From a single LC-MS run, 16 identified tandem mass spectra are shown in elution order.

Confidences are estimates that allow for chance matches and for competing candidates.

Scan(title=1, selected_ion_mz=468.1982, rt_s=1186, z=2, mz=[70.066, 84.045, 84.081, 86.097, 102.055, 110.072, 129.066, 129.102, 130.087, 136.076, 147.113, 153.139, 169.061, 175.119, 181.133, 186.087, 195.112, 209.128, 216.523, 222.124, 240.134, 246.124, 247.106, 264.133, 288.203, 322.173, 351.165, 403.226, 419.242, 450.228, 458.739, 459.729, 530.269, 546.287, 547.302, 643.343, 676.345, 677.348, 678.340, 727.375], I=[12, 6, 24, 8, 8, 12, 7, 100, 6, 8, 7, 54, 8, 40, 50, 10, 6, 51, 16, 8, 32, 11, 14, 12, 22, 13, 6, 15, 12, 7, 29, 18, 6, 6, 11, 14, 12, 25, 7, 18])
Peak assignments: imm(E-H2O) at 84.045 | imm(E) at 102.055 | b2-NH3 at 169.061 | y1 at 175.119 | b2 at 186.087
Hits:
1) GQEDEMAR (highly likely)
Backbone bonds with an ion: 2 of 7
Protein's organism: Mus musculus
Observed mass: 934.382 Da

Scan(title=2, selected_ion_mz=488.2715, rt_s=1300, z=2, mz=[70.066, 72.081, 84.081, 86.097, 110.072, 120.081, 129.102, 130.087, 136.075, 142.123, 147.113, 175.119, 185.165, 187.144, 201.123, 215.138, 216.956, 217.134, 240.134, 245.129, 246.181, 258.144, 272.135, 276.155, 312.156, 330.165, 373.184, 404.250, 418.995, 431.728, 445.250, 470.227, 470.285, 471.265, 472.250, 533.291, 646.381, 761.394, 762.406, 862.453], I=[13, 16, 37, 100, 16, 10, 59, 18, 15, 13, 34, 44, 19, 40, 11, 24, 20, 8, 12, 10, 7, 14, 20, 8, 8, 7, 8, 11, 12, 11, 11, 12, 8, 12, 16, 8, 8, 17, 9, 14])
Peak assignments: imm(K-NH3) at 84.081 | imm(L/I) at 86.097 | y1-H2O at 129.102 | y1-NH3 at 130.087 | y1 at 147.113 | a2 at 187.144 | b2 at 215.138 | y2-H2O at 258.144 | y2 at 276.155 | b3-H2O at 312.156 | b3 at 330.165 | y3 at 404.250 | y7 2+ at 431.728 | y4 at 533.291 | y5 at 646.381 | y7 at 862.453
Hits:
1) LTDLEKEK (almost certain)
Backbone bonds with an ion: 7 of 7
Protein's organism: Mus musculus
Observed mass: 974.528 Da

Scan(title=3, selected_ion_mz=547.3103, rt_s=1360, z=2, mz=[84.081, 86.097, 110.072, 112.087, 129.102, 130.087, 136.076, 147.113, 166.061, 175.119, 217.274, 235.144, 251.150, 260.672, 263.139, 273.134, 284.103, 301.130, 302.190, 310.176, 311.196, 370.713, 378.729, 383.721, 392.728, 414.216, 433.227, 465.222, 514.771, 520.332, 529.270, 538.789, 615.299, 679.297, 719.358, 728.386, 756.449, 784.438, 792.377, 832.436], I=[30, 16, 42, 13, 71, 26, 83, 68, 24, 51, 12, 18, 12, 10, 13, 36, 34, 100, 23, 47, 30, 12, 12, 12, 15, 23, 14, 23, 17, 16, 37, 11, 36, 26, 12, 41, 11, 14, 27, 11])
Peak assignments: imm(K-NH3) at 84.081 | imm(L/I) at 86.097 | imm(H) at 110.072 | imm(R-NH3) at 112.087 | y1-H2O at 129.102 | y1-NH3 at 130.087 | imm(Y) at 136.076 | y1 at 147.113 | b4 2+ at 260.672 | b5-H2O 2+ at 302.190 | y2 at 310.176 | b5 2+ at 311.196 | b6-H2O 2+ at 383.721 | b6 2+ at 392.728 | b4 at 520.332 | a6 at 756.449 | b6 at 784.438
Hits:
1) RILHTYYK (almost certain)
Backbone bonds with an ion: 4 of 7
Protein's organism: Mus musculus
Observed mass: 1092.606 Da

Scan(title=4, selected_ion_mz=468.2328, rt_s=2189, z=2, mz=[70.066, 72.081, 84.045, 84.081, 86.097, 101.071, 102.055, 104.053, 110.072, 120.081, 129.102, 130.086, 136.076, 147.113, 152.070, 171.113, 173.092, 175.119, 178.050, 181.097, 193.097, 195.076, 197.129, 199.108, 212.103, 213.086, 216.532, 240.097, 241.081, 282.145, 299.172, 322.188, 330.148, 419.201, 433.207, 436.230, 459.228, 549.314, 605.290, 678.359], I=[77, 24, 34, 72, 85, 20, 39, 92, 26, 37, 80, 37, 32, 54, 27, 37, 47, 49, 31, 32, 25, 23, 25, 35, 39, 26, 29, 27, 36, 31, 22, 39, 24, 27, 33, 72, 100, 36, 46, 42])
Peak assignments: imm(E-H2O) at 84.045 | imm(L/I) at 86.097 | a1 at 101.071 | imm(E) at 102.055 | imm(F) at 120.081 | y1 at 175.119 | b2-H2O at 240.097 | b2-NH3 at 241.081 | y2 at 322.188 | y3-NH3 at 419.201 | y3 at 436.230 | p-H2O 2+ at 459.228 | y4 at 549.314 | y5 at 678.359
Hits:
1) QEEINFR (almost certain)
Backbone bonds with an ion: 5 of 6
Observed mass: 934.451 Da

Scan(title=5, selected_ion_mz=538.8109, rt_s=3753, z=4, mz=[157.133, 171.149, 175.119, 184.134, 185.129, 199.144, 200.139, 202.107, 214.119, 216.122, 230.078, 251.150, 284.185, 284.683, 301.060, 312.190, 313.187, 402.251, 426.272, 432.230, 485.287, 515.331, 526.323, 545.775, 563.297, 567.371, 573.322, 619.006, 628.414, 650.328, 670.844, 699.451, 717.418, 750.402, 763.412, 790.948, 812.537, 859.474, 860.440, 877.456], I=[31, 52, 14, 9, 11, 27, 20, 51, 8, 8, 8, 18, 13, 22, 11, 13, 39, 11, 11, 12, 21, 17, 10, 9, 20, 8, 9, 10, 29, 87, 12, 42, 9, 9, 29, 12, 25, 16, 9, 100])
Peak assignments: a2 at 157.133 | y1 at 175.119 | b2 at 185.129 | y3 at 402.251 | y4 at 515.331 | b10 2+ at 545.775 | y15 3+ at 573.322 | y16 3+ at 619.006 | y5 at 628.414 | b12 2+ at 670.844 | y6 at 699.451 | y13 2+ at 717.418 | y14 2+ at 790.948 | y7 at 812.537 | y15 2+ at 859.474
Hits:
1) ALLHHFGQEGLHLALLVQR (almost certain)
Backbone bonds with an ion: 12 of 18
Protein's organism: Mus musculus
Observed mass: 2151.214 Da
Another precursor seems to contribute: VVNISSMLGR/2 at m/z 538.30, with b2 at 199.144 | b3 at 313.187 | b4 at 426.272 | y5 at 563.297 | y6 at 650.328 | y7 at 763.412 | y8 at 877.456

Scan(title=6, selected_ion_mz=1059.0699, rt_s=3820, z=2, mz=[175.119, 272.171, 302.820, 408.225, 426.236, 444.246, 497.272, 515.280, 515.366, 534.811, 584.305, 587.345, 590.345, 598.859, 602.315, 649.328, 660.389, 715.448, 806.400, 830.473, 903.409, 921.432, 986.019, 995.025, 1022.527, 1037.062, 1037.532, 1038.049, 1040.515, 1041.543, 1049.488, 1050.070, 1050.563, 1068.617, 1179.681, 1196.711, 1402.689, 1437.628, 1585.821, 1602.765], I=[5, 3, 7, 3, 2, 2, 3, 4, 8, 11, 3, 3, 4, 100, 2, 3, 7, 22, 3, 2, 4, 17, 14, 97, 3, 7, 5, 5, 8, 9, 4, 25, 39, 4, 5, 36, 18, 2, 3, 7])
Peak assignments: b5-H2O at 426.236 | b5 at 444.246 | b6-H2O at 497.272 | b6 at 515.280 | y4 at 515.366 | b7-H2O at 584.305 | y10-NH3 2+ at 590.345 | y10 2+ at 598.859 | b7 at 602.315 | y6 at 715.448 | b9 at 806.400 | y7 at 830.473 | b10 at 921.432 | b19 2+ at 986.019 | p-H2O 2+ at 1050.070 | p-NH3 2+ at 1050.563 | y10-NH3 at 1179.681 | y10 at 1196.711 | b14 at 1402.689 | y14-NH3 at 1585.821 | b16 at 1602.765
Hits:
1) GTITAASGFDPLRDAEVLRK (highly likely)
Backbone bonds with an ion: 9 of 19
Protein's organism: Mus musculus
Observed mass: 2116.125 Da

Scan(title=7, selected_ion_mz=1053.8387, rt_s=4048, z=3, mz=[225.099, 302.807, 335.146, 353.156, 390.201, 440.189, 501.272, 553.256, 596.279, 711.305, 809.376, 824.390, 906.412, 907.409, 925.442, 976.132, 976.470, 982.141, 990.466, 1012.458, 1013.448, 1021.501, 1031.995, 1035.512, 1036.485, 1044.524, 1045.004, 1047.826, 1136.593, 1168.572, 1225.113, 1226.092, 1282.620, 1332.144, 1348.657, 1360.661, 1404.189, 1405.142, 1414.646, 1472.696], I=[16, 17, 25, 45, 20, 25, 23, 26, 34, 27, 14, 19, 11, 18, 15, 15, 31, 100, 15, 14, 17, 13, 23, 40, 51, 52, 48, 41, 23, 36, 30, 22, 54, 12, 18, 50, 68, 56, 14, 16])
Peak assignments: internal HS at 225.099 | b3-H2O at 335.146 | b3 at 353.156 | b4 at 440.189 | b6 at 596.279 | b7 at 711.305 | y8 at 809.376 | b8 at 824.390 | b17 2+ at 906.412 | y28 3+ at 982.141 | b19 2+ at 1012.458 | y20 2+ at 1031.995 | p-H2O 3+ at 1047.826 | y11 at 1136.593 | y22 2+ at 1168.572 | y23 2+ at 1225.113 | y24 2+ at 1282.620 | y25 2+ at 1332.144 | y13 at 1348.657 | y26 2+ at 1360.661 | y27 2+ at 1404.189 | b28-H2O 2+ at 1405.142 | y28 2+ at 1472.696
Hits:
1) SQHSGVDIC(+57.02)INNAGMARPDTLLSGSTSGWK (highly likely)
Backbone bonds with an ion: 11 of 29
Protein's organism: Mus musculus
Observed mass: 3158.494 Da

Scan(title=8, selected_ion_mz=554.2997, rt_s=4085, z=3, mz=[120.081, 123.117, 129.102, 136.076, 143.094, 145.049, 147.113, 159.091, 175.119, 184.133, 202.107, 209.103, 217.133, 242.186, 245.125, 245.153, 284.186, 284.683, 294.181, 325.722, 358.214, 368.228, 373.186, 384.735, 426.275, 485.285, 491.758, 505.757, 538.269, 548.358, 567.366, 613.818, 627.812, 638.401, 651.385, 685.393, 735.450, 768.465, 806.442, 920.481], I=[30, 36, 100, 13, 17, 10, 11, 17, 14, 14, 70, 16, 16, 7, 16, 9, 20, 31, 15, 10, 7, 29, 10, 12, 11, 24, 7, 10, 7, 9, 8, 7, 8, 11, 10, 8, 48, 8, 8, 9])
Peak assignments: imm(F) at 120.081 | b2 at 209.103 | y2 at 294.181 | b9 2+ at 505.757 | b5 at 538.269 | b11 2+ at 627.812 | y5 at 651.385
Hits:
1) HANSKPFEVPFLKF (highly likely)
Backbone bonds with an ion: 5 of 13
Protein's organism: Mus musculus
Observed mass: 1659.877 Da

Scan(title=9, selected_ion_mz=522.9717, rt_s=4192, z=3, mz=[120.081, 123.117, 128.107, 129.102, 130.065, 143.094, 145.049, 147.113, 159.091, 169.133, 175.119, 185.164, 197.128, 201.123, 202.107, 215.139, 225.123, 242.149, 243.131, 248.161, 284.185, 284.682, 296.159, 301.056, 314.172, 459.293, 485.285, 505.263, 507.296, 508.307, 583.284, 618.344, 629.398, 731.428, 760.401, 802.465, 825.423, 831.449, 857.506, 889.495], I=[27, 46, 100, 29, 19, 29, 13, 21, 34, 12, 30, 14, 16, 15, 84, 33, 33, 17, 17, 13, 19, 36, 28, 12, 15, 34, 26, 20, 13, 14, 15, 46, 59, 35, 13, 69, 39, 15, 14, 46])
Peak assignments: y1-H2O at 129.102 | y1 at 147.113 | imm(W) at 159.091 | y2-NH3 at 201.123 | y4 at 459.293 | b5-NH3 at 507.296 | y6 at 629.398 | b7 at 825.423 | y8 at 857.506
Hits:
1) KNPALWDLGIIQAK (highly likely)
Backbone bonds with an ion: 5 of 13
Protein's organism: Mus musculus
Observed mass: 1565.893 Da

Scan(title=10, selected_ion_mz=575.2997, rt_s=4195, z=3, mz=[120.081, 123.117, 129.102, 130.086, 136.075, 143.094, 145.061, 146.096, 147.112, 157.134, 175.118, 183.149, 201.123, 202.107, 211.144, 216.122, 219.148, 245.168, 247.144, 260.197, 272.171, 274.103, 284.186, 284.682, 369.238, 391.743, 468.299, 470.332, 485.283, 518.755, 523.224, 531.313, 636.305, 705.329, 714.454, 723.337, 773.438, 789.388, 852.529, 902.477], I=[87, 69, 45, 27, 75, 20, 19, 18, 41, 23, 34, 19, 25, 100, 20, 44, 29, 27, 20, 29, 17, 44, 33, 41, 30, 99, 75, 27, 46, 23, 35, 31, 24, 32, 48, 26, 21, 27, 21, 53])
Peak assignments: y1-H2O at 129.102 | y1-NH3 at 130.086 | y1 at 147.112 | y2 at 260.197 | b5 at 523.224 | y5 at 531.313 | b6 at 636.305 | b7-H2O at 705.329 | b7 at 723.337 | y7 at 773.438 | b15 2+ at 789.388 | y8 at 902.477
Hits:
1) HQEGALSVEELAAELK (almost certain)
Backbone bonds with an ion: 8 of 15
Protein's organism: Mus musculus
Observed mass: 1722.877 Da

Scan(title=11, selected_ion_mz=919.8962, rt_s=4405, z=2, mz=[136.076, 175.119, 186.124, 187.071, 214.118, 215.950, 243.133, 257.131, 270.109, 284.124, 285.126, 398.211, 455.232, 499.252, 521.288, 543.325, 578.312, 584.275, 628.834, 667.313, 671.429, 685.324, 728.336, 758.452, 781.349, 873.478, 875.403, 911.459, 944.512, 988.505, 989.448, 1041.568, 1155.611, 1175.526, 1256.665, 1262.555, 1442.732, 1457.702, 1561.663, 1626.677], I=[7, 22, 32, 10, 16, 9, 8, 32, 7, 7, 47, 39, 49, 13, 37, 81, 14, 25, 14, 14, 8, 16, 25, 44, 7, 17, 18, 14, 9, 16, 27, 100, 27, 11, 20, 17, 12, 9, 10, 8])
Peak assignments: imm(Y) at 136.076 | y1 at 175.119 | a2 at 186.124 | b2 at 214.118 | b3-NH3 at 284.124 | y6 at 728.336 | y7 at 875.403 | y8 at 989.448 | y9 at 1175.526 | y10 at 1262.555 | y13-CH4SO at 1561.663
Hits:
1) NVSEM(+15.99)SWNFGGEYFR (almost certain)
Backbone bonds with an ion: 7 of 14
Protein's organism: Mus musculus
Observed mass: 1837.778 Da

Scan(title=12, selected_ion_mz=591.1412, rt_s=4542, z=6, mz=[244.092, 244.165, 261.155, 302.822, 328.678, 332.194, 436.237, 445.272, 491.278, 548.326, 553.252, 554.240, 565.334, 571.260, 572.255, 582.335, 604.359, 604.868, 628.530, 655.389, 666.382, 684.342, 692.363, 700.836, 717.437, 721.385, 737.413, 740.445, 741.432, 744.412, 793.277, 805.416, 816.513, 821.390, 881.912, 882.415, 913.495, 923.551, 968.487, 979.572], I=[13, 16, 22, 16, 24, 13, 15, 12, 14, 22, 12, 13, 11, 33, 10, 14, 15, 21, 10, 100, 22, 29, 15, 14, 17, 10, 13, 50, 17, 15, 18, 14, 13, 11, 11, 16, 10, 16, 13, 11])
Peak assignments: internal GEG at 244.092 | y2 at 261.155 | y3 at 332.194 | y4 at 445.272 | y9 2+ at 548.326 | b5-H2O at 553.252 | b5-NH3 at 554.240 | b5 at 571.260 | y5 at 582.335 | y10 2+ at 604.868 | y11 2+ at 655.389 | b6 at 684.342 | y13 2+ at 740.445 | b15 2+ at 881.912 | b8-H2O at 882.415
Hits:
1) FAHTNIESLVKEYDDNGEGITIFRPLHLANK (highly likely)
Backbone bonds with an ion: 11 of 30
Protein's organism: Mus musculus
Observed mass: 3540.804 Da

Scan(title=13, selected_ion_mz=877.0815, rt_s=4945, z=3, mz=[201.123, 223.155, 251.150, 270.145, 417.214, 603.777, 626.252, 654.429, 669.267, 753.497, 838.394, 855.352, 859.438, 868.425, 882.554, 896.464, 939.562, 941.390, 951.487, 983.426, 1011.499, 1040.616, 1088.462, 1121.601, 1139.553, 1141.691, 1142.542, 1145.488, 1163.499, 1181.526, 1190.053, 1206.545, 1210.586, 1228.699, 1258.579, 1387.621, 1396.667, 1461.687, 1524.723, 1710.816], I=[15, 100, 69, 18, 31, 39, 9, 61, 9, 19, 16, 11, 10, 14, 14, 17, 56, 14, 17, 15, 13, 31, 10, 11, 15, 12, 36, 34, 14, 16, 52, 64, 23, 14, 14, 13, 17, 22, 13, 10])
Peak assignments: a2 at 223.155 | b2 at 251.150 | internal PSSMEH at 669.267 | y7 at 896.464 | y8 at 1011.499 | y9 at 1139.553 | y20-NH3 2+ at 1181.526 | y20 2+ at 1190.053 | y10 at 1210.586 | y11 at 1396.667 | y12 at 1524.723 | y14 at 1710.816
Hits:
1) HIPSSMEHSVQWAQDQFEGLFR (highly likely)
Backbone bonds with an ion: 8 of 21
Observed mass: 2628.223 Da

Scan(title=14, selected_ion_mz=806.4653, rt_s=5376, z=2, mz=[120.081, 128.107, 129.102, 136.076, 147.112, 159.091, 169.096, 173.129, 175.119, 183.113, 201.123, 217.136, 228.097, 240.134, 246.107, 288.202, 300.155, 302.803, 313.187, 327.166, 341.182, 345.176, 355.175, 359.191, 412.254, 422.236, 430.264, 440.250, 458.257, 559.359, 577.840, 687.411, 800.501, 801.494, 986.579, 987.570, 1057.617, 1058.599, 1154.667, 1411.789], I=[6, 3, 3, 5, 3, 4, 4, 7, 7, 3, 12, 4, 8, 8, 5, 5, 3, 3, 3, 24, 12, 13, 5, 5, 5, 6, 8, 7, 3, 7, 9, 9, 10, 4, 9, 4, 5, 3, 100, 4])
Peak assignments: imm(W) at 159.091 | internal PA at 169.096 | a2 at 173.129 | y1 at 175.119 | b2-H2O at 183.113 | b2 at 201.123 | internal TGS-H2O at 228.097 | b3-H2O at 240.134 | internal TGS at 246.107 | y2 at 288.202 | b4-H2O at 327.166 | b4 at 345.176 | internal PAW at 355.175 | internal TGSI at 359.191 | a5 at 430.264 | b5-H2O at 440.250 | b5 at 458.257 | y5 at 559.359 | y10 2+ at 577.840 | y6 at 687.411 | y7 at 800.501 | y8 at 986.579 | y9 at 1057.617 | y10 at 1154.667 | y13 at 1411.789
Hits:
1) VTGSIPAWLQGTLLR (almost certain)
Backbone bonds with an ion: 10 of 14
Protein's organism: Mus musculus
Observed mass: 1610.916 Da

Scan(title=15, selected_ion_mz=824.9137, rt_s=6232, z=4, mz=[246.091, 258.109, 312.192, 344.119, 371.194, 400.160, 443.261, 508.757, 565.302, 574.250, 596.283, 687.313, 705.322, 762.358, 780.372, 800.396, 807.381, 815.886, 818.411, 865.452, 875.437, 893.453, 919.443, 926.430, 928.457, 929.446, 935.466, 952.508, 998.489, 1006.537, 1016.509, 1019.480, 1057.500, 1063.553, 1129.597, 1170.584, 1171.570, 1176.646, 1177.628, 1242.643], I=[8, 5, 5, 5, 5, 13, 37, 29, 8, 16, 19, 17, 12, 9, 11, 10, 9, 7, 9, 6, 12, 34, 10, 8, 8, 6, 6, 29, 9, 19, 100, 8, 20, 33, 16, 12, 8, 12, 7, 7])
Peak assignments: internal LPT at 312.192 | internal NND at 344.119 | b3 at 400.160 | y4 at 443.261 | y9 2+ at 508.757 | y10 2+ at 565.302 | internal PTIM(+15.99)D at 574.250 | b5 at 596.283 | y6-H2O at 687.313 | y6 at 705.322 | b7-H2O at 762.358 | b7 at 780.372 | y7-H2O at 800.396 | b15-H2O 2+ at 815.886 | y7 at 818.411 | a8 at 865.452 | b8-H2O at 875.437 | b8 at 893.453 | y8 at 919.443 | b17-NH3 2+ at 926.430 | y9-CH4SO at 952.508 | y9-H2O at 998.489 | b9 at 1006.537 | y9 at 1016.509 | b18-NH3 2+ at 1019.480 | b10 at 1063.553 | y10 at 1129.597 | b11 at 1176.646
Hits:
1) DFHPVPSIIGINNDEYGWILPTIM(+15.99)DPAQK (highly likely)
Backbone bonds with an ion: 13 of 28
Protein's organism: Mus musculus
Observed mass: 3295.626 Da

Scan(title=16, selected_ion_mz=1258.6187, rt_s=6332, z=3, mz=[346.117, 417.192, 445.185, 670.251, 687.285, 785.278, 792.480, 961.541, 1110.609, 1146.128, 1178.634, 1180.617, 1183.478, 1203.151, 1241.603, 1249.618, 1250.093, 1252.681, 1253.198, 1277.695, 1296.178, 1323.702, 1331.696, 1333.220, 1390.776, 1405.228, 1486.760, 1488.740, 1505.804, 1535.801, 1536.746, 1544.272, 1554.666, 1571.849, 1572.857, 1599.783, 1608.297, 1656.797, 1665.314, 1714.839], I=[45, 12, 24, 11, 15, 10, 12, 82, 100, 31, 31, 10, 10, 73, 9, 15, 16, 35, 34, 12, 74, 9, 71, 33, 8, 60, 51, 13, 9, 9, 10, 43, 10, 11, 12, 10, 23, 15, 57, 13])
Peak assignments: b3 at 346.117 | a4 at 417.192 | b4 at 445.185 | b6-NH3 at 670.251 | b6 at 687.285 | b7-NH3 at 785.278 | y17 2+ at 961.541 | y20 2+ at 1110.609 | y21 2+ at 1146.128 | b10 at 1183.478 | y22 2+ at 1203.151 | y23 2+ at 1252.681 | y24 2+ at 1296.178 | y25 2+ at 1331.696 | y26 2+ at 1405.228 | y27 2+ at 1486.760 | y28-NH3 2+ at 1535.801 | y28 2+ at 1544.272 | b14 at 1554.666 | y14 at 1571.849 | y14 M+1 at 1572.857 | y29-NH3 2+ at 1599.783 | y29 2+ at 1608.297 | y30-NH3 2+ at 1656.797 | y30 2+ at 1665.314
Hits:
1) GC(+57.02)QVNQDYFASVNAPSNPPRPAIVVLLMSMVNER (highly likely)
Backbone bonds with an ion: 14 of 33
Protein's organism: Mus musculus
Observed mass: 3772.834 Da
Another precursor seems to contribute: FYTEDGNWDLVGNNTPIFFIR/2 at m/z 1259.61, with y10 at 1178.634 | y11 at 1277.695 | y12 at 1390.776 | y13 at 1505.804

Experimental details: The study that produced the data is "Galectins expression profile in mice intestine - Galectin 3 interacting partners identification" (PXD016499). The sample is from Mus musculus. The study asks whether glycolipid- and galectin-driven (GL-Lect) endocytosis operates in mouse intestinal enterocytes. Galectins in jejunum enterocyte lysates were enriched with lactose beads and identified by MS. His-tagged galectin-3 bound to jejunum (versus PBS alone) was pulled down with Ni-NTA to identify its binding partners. Experimental condition: strain: C57BL/6; material: jejunum enterocytes. Proteins were proteolysed with trypsin. Fragmented by HCD.